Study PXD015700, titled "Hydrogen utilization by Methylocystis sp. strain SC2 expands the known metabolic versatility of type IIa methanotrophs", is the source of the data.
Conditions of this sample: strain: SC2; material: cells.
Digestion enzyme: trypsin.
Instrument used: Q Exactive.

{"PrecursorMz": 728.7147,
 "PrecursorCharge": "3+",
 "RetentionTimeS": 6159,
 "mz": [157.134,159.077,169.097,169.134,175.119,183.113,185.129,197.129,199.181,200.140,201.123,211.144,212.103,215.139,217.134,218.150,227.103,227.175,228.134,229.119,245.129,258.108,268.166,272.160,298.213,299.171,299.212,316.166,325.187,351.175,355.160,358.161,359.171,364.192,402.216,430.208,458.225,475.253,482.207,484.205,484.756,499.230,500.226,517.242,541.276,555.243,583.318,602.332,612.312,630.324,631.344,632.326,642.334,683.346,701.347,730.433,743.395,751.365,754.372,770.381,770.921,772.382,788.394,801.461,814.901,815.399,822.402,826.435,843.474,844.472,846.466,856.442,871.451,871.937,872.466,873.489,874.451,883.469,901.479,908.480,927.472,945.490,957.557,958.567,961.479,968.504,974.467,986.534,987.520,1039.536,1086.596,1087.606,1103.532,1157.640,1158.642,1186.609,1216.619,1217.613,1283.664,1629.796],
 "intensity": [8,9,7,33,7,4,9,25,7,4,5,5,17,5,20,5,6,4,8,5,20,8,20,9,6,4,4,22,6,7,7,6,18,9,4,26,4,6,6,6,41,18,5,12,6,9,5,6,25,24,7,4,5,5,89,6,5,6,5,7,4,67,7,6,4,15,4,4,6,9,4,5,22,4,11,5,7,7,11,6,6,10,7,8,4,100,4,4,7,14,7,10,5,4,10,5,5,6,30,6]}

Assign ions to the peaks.
y9: 968.504
y6: 701.347
y7: 772.382
y9^2: 484.756
int PV-CO: 169.134
y12: 1283.664
int PNFA: 430.208
int PV: 197.129
b6-H2O: 612.312
b6: 630.324
int PFA: 316.166
y8: 871.451
int PF: 245.129
int APV: 268.166
int PF-CO: 217.134
int PNF: 359.171
int PN: 212.103
y10: 1039.536
int PNFAS: 517.242
b9: 901.479
int PEQEA: 555.243
b3: 272.160
b2: 159.077
int AI: 185.129
int AI-CO: 157.134
int EQ: 258.108
b8-H2O: 770.381
int PEQ: 355.160
b9-H2O: 883.469
b8: 788.394
y6^2: 351.175
int AP: 169.097
int PEQE: 484.205
int IPN: 325.187
y4: 475.253
int PE: 227.103
a6: 602.332
b7-H2O: 683.346
y11: 1186.609
int IP: 211.144
y12^2: 642.334
y2-NH3: 201.123
y2: 218.150
y7-H2O: 754.372
y2-H2O: 200.140
y4-NH3: 458.225

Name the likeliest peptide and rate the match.
SAIPNFASIPFAPVAPEQEAK (99%)

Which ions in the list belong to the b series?
b2, b3, b6, b8 and b9.